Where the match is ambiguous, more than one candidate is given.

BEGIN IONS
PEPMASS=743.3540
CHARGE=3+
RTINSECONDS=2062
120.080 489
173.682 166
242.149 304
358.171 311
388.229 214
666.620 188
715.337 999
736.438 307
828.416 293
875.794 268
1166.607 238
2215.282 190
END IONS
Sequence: FLADQEGYETFVIPDDVGGR (0.60)
Fragment matches:
immonium F	120.080
y7++	358.171
y4	388.229
y7	715.337
y8	828.416

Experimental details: Species of origin: Eubacterium maltosivorans. Sample conditions: material: cells; medium: basal medium with 2.5 g/L peptone and 2.5 g/L yeast extract; time: late exponential phase. Enzyme used for proteolysis: trypsin. These are HCD spectra acquired on Orbitrap Exploris 480.